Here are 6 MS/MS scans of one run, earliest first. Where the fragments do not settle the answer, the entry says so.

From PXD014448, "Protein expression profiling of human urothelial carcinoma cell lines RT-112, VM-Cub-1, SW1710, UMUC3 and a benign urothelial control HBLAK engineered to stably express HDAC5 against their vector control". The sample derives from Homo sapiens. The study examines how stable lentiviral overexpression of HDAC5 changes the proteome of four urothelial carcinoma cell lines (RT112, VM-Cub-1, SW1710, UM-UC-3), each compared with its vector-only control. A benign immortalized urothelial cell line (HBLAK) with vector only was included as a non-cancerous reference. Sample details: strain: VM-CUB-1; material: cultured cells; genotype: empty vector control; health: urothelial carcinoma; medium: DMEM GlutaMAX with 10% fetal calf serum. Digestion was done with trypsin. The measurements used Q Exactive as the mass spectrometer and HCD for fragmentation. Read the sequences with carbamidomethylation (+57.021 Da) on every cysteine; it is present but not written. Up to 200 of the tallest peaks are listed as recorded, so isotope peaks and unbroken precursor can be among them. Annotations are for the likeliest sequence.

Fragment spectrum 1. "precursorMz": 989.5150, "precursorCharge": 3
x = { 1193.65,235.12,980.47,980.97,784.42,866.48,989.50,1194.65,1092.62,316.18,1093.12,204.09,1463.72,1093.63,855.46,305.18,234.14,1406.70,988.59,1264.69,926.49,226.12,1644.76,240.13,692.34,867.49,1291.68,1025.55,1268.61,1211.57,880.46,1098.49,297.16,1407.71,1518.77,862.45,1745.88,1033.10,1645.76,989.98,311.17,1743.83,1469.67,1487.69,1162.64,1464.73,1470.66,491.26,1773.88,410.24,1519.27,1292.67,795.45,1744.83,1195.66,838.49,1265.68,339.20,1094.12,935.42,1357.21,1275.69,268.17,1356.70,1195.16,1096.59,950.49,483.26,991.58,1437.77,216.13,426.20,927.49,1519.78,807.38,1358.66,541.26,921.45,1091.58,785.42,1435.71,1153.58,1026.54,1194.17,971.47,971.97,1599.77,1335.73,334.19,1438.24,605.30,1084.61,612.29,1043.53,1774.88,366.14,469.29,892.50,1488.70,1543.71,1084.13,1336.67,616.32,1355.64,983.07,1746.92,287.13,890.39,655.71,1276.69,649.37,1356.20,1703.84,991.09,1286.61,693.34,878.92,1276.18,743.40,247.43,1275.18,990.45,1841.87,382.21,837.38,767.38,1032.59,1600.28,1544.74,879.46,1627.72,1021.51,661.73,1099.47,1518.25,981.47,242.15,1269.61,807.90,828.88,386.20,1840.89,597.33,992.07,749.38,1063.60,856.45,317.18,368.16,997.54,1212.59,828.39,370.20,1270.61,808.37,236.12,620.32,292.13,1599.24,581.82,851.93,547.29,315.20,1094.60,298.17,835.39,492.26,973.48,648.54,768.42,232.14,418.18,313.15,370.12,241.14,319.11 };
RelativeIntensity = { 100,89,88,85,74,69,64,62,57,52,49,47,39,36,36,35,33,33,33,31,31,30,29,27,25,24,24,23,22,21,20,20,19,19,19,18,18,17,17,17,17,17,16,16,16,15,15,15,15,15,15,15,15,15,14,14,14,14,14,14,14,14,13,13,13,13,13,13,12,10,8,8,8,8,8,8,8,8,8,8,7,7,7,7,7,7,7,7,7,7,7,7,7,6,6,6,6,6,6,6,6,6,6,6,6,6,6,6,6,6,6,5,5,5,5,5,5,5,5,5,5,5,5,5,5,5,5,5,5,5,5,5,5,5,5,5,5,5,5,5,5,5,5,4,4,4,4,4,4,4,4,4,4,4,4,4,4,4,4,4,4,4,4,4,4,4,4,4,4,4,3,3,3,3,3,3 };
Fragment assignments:
315.20 → y(3) +APK
616.32 → y(6) +ATE
784.42 → y(8) +PA
855.46 → y(9) +A
926.49 → y(10) +A
1025.55 → y(11) +V
1096.59 → y(12) +A
1193.65 → y(13) +P
597.33 → y(13)(2+)
1264.69 → y(14) +A
1335.73 → y(15) +A
469.29 → b(4)
795.45 → b(8)
866.48 → b(9) +A
1091.58 → b(11) +PQ
1162.64 → b(12) +A
581.82 → b(12)(2+)
1291.68 → b(13) +E
1406.70 → b(14) +N[Deamidated]
1463.72 → b(15) +G
851.93 → b(18)(2+) +PAA
1773.88 → b(19) +A
298.17 → y(3)-NH3
767.38 → y(8)-NH3
743.40 → y(17)-H2O(2+)
807.90 → b(17)-NH3(2+)
838.49 → a(9)
1063.60 → a(11)
226.12 → int(GPA)
240.13 → int(AAP)
242.15 → int(AVA)
268.17 → int(PAV)
297.16 → int(APQ)
311.17 → int(AAAP)
339.20 → int(APAV)
410.24 → int(PAVAA)
426.20 → int(PQAE)
541.26 → int(PAATEA)
241.14 → int(AAP)+i
785.42 → y(8)+i
867.49 → b(9)+i
927.49 → y(10)+i
1194.65 → y(13)+i
1195.66 → y(13)+2i
1407.71 → b(14)+i
1464.73 → b(15)+i
1774.88 → b(19)+i
Candidate: ALQRPSAAAPQAEN[Deamidated]GPAAAPAVAAPAATEAPK 98%
Bonds covered: 18 of 31
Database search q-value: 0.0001
Protein: Spliceosome associated factor 3, U4/U6 recycling protein (SART3, Q15020)
Measured neutral mass: 2965.523 Da

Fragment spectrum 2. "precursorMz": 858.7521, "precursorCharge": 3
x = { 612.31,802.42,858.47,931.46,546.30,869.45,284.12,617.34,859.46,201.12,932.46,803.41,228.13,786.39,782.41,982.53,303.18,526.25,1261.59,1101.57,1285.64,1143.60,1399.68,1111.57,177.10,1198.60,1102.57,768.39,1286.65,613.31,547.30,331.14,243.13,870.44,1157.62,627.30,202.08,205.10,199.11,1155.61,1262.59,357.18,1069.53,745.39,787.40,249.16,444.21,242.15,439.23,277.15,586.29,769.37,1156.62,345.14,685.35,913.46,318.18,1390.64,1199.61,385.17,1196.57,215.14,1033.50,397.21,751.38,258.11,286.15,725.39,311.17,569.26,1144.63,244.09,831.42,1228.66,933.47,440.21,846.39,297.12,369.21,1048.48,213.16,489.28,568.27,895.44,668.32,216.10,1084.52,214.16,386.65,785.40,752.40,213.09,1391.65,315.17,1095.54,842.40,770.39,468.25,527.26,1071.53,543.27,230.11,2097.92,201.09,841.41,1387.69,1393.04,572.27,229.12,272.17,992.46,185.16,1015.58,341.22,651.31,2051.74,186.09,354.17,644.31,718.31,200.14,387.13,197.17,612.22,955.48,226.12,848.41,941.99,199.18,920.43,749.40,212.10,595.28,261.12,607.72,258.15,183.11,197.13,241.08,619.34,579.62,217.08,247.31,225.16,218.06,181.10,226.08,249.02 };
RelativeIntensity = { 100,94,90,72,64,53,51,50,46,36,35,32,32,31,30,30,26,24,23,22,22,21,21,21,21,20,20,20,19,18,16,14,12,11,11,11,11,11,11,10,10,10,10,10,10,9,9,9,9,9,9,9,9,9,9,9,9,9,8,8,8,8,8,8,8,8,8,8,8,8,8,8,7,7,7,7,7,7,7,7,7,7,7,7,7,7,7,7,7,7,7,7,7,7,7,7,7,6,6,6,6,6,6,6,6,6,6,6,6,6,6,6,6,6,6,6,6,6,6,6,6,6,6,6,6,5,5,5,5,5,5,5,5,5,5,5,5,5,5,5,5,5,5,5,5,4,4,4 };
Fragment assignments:
303.18 → y(2) +QR
489.28 → y(4) +SV
546.30 → y(5) +G
617.34 → y(6) +A
745.39 → y(7) +Q
802.42 → y(8) +G
931.46 → y(9) +E
1101.57 → y(11) +GL
1261.59 → y(12) +C
1390.64 → y(13) +E
242.15 → b(2) +QL
586.29 → b(5) +SQE
685.35 → b(6) +V
786.39 → b(7) +T
1069.53 → b(10) +PAD
286.15 → y(2)-NH3
785.40 → y(8)-NH3
311.17 → b(3)-H2O
439.23 → b(4)-H2O
440.21 → b(4)-NH3
568.27 → b(5)-H2O
569.26 → b(5)-NH3
668.32 → b(6)-NH3
768.39 → b(7)-H2O
769.37 → b(7)-NH3
214.16 → a(2)
216.10 → int(AGS)
284.12 → int(PAD)
315.17 → int(SVQ)
345.14 → int(SQE)
357.18 → int(QEV)
369.21 → int(VTPA)
385.17 → int(TPAD)
397.21 → int(PADL)
526.25 → int(PADLE)
527.26 → int(PADLE)+i
547.30 → y(5)+i
787.40 → b(7)+i
803.41 → y(8)+i
932.46 → y(9)+i
933.47 → y(9)+2i
1102.57 → y(11)+i
1262.59 → y(12)+i
1391.65 → y(13)+i
Candidate: QLSQEVTPADLECGLEGQAGSVQR selected as M+2 99%
Bonds covered: 15 of 23
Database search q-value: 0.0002
Protein: Uncharacterized protein KIAA1671 (KIAA1671, Q9BY89)
Measured neutral mass: 2573.234 Da (M+2 peak)

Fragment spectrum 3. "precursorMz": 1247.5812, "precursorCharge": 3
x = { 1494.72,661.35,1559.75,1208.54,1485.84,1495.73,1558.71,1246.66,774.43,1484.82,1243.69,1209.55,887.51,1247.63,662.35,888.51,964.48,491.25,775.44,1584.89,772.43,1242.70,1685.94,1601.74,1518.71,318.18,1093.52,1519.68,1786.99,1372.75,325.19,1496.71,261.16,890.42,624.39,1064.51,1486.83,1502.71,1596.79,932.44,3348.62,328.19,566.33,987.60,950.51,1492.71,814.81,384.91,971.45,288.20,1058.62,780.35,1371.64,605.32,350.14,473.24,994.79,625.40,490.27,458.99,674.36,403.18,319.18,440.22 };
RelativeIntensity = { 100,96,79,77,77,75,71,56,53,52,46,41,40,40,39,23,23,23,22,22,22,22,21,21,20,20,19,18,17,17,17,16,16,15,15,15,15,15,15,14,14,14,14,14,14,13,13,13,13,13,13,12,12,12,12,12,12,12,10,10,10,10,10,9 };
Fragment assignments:
288.20 → y(2) +LR
605.32 → y(5) +STE
1558.71 → y(13)
964.48 → b(10)
1093.52 → b(11) +E
1208.54 → b(12) +D
1371.64 → b(13) +Y
1518.71 → b(14) +F
1494.72 → y(13)-CH4SO
490.27 → b(5)-H2O
1601.74 → b(15)-H2O
325.19 → int(PLN)
350.14 → int(YAD)
1209.55 → b(12)+i
1495.73 → y(13)-CH4SO+i
Candidate: HGVITGQDGVEDYFTLYADVPLNDM[Oxidation]FGYSTELR selected as M+2 90%
Bonds covered: 8 of 32
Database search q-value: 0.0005
Protein: Elongation factor G, mitochondrial (GFM1, Q96RP9)
Measured neutral mass: 3739.722 Da (M+2 peak)

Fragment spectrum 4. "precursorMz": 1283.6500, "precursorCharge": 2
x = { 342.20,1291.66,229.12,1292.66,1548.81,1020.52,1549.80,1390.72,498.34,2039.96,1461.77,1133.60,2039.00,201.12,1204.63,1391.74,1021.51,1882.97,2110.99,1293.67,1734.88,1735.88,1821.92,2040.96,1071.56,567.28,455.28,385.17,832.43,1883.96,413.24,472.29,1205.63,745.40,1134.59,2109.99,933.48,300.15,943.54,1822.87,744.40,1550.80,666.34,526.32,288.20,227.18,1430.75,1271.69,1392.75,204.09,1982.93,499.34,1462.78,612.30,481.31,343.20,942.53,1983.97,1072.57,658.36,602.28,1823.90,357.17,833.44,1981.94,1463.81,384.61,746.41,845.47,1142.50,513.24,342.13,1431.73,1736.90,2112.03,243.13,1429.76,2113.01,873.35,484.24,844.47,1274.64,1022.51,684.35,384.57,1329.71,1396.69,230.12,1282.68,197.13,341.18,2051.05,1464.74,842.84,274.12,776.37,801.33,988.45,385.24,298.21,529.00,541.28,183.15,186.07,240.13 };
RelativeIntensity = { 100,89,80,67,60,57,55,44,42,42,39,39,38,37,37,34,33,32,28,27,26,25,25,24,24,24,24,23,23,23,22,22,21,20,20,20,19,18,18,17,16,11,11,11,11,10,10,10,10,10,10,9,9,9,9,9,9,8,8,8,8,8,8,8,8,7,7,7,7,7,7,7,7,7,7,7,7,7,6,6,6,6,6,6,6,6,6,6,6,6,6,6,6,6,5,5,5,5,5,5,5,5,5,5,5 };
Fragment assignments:
288.20 → y(2) +LR
498.34 → y(4) +PL
658.36 → y(5) +C
745.40 → y(6) +S
832.43 → y(7) +S
933.48 → y(8) +T
1020.52 → y(9) +S
1133.60 → y(10) +L
1204.63 → y(11) +A
1291.66 → y(12) +S
1390.72 → y(13) +V
1461.77 → y(14) +A
1548.81 → y(15) +S
1734.88 → y(16) +W
1821.92 → y(17) +S
1981.94 → y(18) +C
2039.00 → y(19) +G
2109.99 → y(20) +A
229.12 → b(2) +DL
342.20 → b(3) +L
455.28 → b(4) +L
526.32 → b(5) +A
481.31 → y(4)-NH3
1274.64 → y(12)-NH3
201.12 → a(2)
227.18 → int(LL)
274.12 → int(SW)
298.21 → int(LLA)
230.12 → b(2)+i
343.20 → b(3)+i
499.34 → y(4)+i
833.44 → y(7)+i
1021.51 → y(9)+i
1022.51 → y(9)+2i
1205.63 → y(11)+i
1292.66 → y(12)+i
1293.67 → y(12)+2i
1391.74 → y(13)+i
1392.75 → y(13)+2i
1462.78 → y(14)+i
1735.88 → y(16)+i
1982.93 → y(18)+i
2110.99 → y(20)+i
Candidate: DLLLAGCSWSAVSALSTSSCPLLR selected as M+2 99%
Bonds covered: 20 of 23
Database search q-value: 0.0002
Protein: Lysine-specific demethylase 2A (KDM2A, Q9Y2K7)
Measured neutral mass: 2565.285 Da (M+2 peak)

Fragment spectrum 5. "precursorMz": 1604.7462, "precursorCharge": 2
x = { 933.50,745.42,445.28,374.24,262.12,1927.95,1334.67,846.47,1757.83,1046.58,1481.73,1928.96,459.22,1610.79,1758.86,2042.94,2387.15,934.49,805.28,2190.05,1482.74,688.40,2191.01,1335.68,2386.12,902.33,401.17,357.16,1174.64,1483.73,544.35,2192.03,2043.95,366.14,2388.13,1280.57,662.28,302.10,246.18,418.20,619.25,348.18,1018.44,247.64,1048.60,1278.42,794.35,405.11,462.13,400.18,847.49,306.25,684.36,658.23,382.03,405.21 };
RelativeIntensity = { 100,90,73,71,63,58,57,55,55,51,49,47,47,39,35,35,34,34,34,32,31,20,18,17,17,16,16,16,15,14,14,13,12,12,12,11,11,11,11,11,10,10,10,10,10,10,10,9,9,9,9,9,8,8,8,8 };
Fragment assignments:
246.18 → y(2) +VK
374.24 → y(4) +GA
445.28 → y(5) +A
544.35 → y(6) +V
688.40 → y(8) +GS
745.42 → y(9) +G
846.47 → y(10) +T
933.50 → y(11) +S
1046.58 → y(12) +L
1174.64 → y(13) +Q
1334.67 → y(14) +C
1481.73 → y(15) +F
1610.79 → y(16) +E
1757.83 → y(17) +F
1927.95 → y(19) +GL
2190.05 → y(21) +FD
262.12 → b(2) +FN
662.28 → b(6)
1018.44 → b(9) +CPV
401.17 → b(4)-NH3
805.28 → b(7)-NH3
902.33 → b(8)-NH3
302.10 → int(GED)
357.16 → int(CPV)
400.18 → int(NVGE)
405.11 → int(EDC)
459.22 → int(PVFD)
462.13 → int(GEDC)
1335.68 → y(14)+i
1482.74 → y(15)+i
1483.73 → y(15)+2i
1928.96 → y(19)+i
Candidate: FNVGEDCPVFDGLFEFCQLSTGGSVAGAVK selected as M+1 99%
Bonds covered: 18 of 29
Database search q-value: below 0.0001
Protein: Histone deacetylase 2 (HDAC2, Q92769)
Measured neutral mass: 3207.478 Da (M+1 peak)

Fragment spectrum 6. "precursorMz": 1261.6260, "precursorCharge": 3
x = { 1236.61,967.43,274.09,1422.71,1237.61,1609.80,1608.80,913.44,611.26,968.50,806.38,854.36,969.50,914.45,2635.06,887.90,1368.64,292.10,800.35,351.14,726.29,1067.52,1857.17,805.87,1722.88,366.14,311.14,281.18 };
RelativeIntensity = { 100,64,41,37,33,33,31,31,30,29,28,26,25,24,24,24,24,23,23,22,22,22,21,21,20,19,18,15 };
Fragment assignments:
611.26 → y(5)
726.29 → y(6) +D
854.36 → y(7) +Q
967.43 → y(8) +I
1236.61 → y(11) +GLV
1422.71 → y(13) +SV
1608.80 → y(14) +W
800.35 → b(7)
913.44 → b(8) +I
805.87 → b(15)(2+)
806.38 → b(15)(2+)+i
914.45 → b(8)+i
1237.61 → y(11)+i
1609.80 → y(14)+i
Candidate: SPDSLHYISPNGVNEYLTALWSVGLVIQDYDADK selected as M+3 45% or SPDSLHYISPN[Deamidated]GVNEYLTALWSVGLVIQDYDADK selected as M+2 40%
Protein: Copine-3 (CPNE3, O75131)
Measured neutral mass: 3781.856 Da (M+3 peak)